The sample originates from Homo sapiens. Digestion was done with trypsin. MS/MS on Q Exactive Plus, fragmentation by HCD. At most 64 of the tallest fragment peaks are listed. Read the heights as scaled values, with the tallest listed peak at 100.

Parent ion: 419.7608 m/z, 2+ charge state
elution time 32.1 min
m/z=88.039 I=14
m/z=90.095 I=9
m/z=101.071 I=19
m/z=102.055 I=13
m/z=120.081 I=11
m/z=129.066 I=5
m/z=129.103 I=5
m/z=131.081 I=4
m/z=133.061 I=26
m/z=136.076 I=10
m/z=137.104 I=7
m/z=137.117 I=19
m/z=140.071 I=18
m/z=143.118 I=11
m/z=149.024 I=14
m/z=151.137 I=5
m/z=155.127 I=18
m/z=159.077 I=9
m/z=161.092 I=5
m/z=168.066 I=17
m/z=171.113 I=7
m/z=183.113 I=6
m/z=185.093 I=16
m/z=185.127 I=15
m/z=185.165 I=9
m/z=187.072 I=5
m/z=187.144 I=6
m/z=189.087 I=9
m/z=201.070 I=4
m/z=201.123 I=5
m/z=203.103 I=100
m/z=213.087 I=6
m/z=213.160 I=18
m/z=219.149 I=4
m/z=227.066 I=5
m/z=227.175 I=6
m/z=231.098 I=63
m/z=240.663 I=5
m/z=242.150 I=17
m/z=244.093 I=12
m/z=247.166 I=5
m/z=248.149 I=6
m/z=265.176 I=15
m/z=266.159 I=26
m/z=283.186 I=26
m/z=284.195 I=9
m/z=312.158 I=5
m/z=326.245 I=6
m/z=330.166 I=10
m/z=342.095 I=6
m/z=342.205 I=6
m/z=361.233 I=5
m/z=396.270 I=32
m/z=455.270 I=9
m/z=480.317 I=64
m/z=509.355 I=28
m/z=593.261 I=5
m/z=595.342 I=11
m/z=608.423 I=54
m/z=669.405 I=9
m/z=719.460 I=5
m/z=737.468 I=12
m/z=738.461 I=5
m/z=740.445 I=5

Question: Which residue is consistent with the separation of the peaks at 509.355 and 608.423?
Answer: Observed difference: 99.068. Matching residue: valine (V). Residue mass: 99.068.

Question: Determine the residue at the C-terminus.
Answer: K, that is, lysine.

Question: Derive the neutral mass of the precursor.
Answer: With 1.00728 as the proton mass, (m/z − 1.00728) × 2 = 837.507 Da.

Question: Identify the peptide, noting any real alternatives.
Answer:
1. TEVLLQK(+8) (confidence 0.99)

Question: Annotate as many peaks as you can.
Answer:
  155.127 y1+
  283.186 y2+
  396.270 y3+
  509.355 y4+
  608.423 y5+
  737.468 y6+
  231.098 b2+
  330.166 b3+
  137.117 y1-H2O+
  265.176 y2-H2O+
  266.159 y2-NH3+
  719.460 y6-H2O+
  213.087 b2-H2O+
  312.158 b3-H2O+
  203.103 a2+
  185.165 int. VL-CO
  213.160 int. VL
  227.175 int. LL
  242.150 int. LQ
  326.245 int. VLL
  342.205 int. EVL
  101.071 immonium Q
  102.055 immonium E

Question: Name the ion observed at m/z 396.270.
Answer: The ion observed at m/z 396.270 is y3+. It represents the last 3 residues (LQK), charge 1+.

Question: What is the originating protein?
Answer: Golgin subfamily A member 1 (GOLGA1, Q92805), residues 518 to 524.